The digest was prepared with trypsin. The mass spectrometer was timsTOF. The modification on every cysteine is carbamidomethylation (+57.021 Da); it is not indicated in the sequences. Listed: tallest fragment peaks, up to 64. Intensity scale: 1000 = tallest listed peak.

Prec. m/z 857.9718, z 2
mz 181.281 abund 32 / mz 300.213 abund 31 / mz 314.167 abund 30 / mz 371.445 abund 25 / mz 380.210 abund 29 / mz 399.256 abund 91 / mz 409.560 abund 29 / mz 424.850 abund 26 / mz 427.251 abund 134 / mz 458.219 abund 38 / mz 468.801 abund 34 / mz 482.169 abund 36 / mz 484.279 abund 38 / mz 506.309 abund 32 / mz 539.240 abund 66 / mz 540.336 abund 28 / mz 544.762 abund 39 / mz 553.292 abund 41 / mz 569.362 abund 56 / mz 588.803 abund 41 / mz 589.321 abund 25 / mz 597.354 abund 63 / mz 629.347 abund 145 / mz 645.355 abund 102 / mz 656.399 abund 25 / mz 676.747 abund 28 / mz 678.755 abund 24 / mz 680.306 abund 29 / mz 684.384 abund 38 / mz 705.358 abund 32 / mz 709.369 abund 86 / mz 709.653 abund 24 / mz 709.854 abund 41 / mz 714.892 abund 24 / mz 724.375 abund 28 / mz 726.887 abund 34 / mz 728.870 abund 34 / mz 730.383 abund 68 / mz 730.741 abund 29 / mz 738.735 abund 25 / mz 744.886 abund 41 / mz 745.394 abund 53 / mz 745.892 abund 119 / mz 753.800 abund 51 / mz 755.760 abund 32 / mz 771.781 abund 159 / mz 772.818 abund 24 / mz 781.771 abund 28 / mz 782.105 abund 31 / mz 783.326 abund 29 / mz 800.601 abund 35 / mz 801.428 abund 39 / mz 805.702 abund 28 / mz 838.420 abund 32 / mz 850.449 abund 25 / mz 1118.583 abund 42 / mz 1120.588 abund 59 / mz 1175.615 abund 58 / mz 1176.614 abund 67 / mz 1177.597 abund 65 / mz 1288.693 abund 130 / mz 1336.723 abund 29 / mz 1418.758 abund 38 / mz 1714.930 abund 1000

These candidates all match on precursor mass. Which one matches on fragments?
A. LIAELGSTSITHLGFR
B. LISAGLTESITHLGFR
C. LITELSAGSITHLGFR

A = LIAELGSTSITHLGFR. Per candidate, the matched b and y ions number 12 for A, 5 for B and 4 for C.

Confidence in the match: 0.99
Matched peaks:
  314.17 internal IAE
  399.26 a4
  427.25 b4
  540.34 b5
  569.36 a6
  597.35 b6
  629.35 y5
  684.38 b7
  709.37 y13(2+)
  730.38 y6
  744.89 y14(2+)
  745.39 y14(2+) 13C
  801.43 y15(2+)
  1118.58 y10
  1175.62 y11
  1176.61 y11 13C
  1288.69 y12
  1336.72 b13
  1714.93 precursor